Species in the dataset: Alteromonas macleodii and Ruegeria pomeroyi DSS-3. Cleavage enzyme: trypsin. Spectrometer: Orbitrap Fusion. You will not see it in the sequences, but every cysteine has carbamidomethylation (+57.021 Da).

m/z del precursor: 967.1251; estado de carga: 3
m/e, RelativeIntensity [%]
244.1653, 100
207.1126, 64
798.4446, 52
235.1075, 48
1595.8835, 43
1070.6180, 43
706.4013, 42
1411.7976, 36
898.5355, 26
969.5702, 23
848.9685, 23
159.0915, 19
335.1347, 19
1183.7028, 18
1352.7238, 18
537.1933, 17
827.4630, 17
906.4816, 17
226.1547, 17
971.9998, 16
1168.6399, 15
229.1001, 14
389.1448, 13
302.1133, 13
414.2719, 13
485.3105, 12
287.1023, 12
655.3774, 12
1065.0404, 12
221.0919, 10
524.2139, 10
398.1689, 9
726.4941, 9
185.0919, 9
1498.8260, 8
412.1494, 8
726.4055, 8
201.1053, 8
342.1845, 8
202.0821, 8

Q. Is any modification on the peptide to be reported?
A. No, none to report.

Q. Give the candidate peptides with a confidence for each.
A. AYYGNSDWMDTPSPMLTAGDKLAGLPK
Confidence in the match: 0.99

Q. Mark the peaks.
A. [(159.0915, "Imm-W"), (185.0919, "internal PS"), (201.1053, "internal PM-CO"), (202.0821, "internal NS"), (207.1126, "a(2)"), (221.0919, "internal YG"), (226.1547, "y(2)-H2O"), (229.1001, "internal PM"), (235.1075, "b(2)"), (244.1653, "y(2)"), (302.1133, "internal DW"), (335.1347, "internal YGN"), (342.1845, "internal PML"), (389.1448, "internal SDW"), (398.1689, "b(3)"), (414.2719, "y(4)"), (485.3105, "y(5)"), (706.4013, "y(14) 2+"), (798.4446, "y(16) 2+"), (848.9685, "y(17) 2+"), (898.5355, "y(9)"), (906.4816, "y(18) 2+"), (969.5702, "y(10)"), (971.9998, "y(19) 2+"), (1065.0404, "y(20) 2+"), (1070.6180, "y(11)"), (1183.7028, "y(12)"), (1411.7976, "y(14)"), (1498.8260, "y(15)"), (1595.8835, "y(16)")]

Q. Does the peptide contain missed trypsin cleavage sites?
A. The number of missed sites is 1: after K21.

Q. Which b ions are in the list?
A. b2 and b3.

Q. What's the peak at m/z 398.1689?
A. m/z 398.1689 is b(3): the first 3 residues (AYY), charge 1+.